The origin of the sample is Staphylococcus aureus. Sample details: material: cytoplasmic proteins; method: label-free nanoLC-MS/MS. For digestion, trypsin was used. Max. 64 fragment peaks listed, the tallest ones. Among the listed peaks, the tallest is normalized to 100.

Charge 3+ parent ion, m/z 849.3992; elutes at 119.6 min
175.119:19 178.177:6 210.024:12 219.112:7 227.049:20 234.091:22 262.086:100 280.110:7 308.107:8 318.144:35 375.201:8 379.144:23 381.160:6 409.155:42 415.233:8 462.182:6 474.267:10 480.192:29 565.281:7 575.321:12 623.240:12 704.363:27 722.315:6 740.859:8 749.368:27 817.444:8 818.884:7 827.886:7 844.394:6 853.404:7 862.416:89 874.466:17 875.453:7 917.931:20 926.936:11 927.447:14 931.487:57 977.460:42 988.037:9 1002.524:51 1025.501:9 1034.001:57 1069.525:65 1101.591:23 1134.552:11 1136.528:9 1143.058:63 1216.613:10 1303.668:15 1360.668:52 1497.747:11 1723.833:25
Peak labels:
- 175.119: y1
- 375.201: y3
- 474.267: y4
- 575.321: y5
- 704.363: y6
- 817.444: y7
- 874.466: y8
- 931.487: y9
- 1002.524: y10
- 1101.591: y11
- 1216.613: y12
- 1303.668: y13
- 1360.668: y14
- 1497.747: y15
- 749.368: y15^2
- 1723.833: y17
- 862.416: y17^2
- 926.936: y18^2
- 977.460: y19^2
- 1034.001: y20^2
- 1069.525: y21^2
- 1143.058: y22^2
- 262.086: b2
- 409.155: b3
- 480.192: b4
- 740.859: y15-17^2
- 853.404: y17-18^2
- 917.931: y18-18^2
- 1025.501: y20-17^2
- 1134.552: y22-17^2
- 462.182: b4-18
- 234.091: a2
- 381.160: a3
- 219.112: internal FA
- 280.110: internal C(+57.02)F-28
- 308.107: internal C(+57.02)F
- 379.144: internal C(+57.02)FA
- 623.240: internal PEHGSD
Interpretation: TC(+57.02)FALTEPEHGSDVAGGLETVAER (confidence 99%)
Modifications: carbamidomethylation on C2 | Calculated mass: 2545.1755 Da | Precursor mass error: +0.1 ppm | Matched intensity: 87% | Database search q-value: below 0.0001 | Residues whose order the peaks leave open: T1-C2, P8-E9, A22-E23